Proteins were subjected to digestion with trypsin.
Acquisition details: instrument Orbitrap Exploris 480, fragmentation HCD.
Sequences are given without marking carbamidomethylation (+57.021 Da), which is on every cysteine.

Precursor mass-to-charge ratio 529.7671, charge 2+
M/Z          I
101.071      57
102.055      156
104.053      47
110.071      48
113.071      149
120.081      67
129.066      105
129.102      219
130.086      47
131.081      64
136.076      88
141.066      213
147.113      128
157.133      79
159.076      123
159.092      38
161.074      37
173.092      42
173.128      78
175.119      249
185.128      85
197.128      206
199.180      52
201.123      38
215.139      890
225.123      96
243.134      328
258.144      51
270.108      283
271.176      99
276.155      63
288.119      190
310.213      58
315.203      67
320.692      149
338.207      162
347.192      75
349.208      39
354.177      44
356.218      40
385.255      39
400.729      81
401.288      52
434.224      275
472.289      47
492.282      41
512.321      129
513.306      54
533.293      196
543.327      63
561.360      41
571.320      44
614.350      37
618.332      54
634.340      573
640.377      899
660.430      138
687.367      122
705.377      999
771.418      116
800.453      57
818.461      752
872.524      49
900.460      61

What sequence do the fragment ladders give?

Since the precursor at m/z 529.7671 has charge 2+, its neutral mass is 1057.520 Da.

Stepping through the y ions from the C-terminus, beginning from water plus a proton (19.018):
y1 175.119: +156.101 = R
y3 385.255: +210.136 = possibly L/I + P
y4 472.289: +87.034 = S
y5 543.327: +71.038 = A
y6 640.377: +97.050 = P
y7 771.418: +131.041 = M
y8 900.460: +129.042 = E
From the end of the y ladder to the whole peptide (MH+): 158.07 = possibly A + S, or G + T

From a start of one proton (1.007), the b ions read from the N-terminal end:
b2 159.076: +158.069 = possibly A + S, or G + T
b3 288.119: +129.043 = E

Reading, N- to C-terminus: {158.069}EMPAS{210.136}R (unresolved stretches are given as masses).

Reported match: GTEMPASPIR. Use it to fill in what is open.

158.069 = GT (calculated 158.069)
210.136 = PI (calculated 210.137)
Whole peptide: calculated 1057.523 Da, measured 1057.520.

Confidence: 0.99
Fragment assignments: 102.055 [E immonium], 104.053 [M immonium], 131.081 [a(2)], 141.066 [b(2)-H2O], 159.076 [b(2)], 175.119 [y(1)], 270.108 [b(3)-H2O], 271.176 [y(2)-NH3], 288.119 [b(3)], 320.692 [y(6)^2], 385.255 [y(3)], 472.289 [y(4)], 543.327 [y(5)], 640.377 [y(6)], 771.418 [y(7)], 900.460 [y(8)]